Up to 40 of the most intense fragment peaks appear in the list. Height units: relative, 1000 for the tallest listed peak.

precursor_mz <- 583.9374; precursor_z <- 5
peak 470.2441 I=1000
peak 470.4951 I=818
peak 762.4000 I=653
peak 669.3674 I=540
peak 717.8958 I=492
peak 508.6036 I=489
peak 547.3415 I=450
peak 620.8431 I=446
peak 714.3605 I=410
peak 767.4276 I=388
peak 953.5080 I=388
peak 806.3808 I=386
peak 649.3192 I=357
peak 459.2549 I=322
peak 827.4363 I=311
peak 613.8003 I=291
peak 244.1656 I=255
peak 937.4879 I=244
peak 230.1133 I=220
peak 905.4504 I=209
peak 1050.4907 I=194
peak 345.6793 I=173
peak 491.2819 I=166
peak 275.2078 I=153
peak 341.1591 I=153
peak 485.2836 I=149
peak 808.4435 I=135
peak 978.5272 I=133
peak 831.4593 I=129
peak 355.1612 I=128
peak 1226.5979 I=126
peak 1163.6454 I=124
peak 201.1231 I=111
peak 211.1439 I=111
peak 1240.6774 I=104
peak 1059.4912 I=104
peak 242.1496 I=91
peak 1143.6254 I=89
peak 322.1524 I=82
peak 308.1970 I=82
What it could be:
#1 QLAQALLVKQPPPPPPPPHLSLHPSAGK	90%
Modified residues: none; Calculated mass: 2914.6545 Da; Intensity explained: 23%; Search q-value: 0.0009; Taxon: Mus musculus; Precursor neutral mass: 2914.651 Da
Identified fragments: b2+ (242.1496), internal-HPS (322.1524), y5+ (459.2549), b10++ (547.3415), y12++ (620.8431), y13++ (669.3674), y14++ (717.8958), y11+ (1143.6254), y12+ (1240.6774)
Likely interfering peptide: QGDVYRQGATPPIWYLTDKK (4+, m/z 584.81): y2+ (275.2078), y4+ (491.2819), y6+ (767.4276), y7+ (953.5080), y9+ (1163.6454)

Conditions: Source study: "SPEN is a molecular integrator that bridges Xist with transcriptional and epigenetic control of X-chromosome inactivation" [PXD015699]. The sample analysed here came from Mus musculus. Conditions of this sample: material: nuclear extract; extract: GFP-trap immunoprecipitate. Proteolysis: trypsin. Data were collected with HCD fragmentation on Q Exactive HF-X.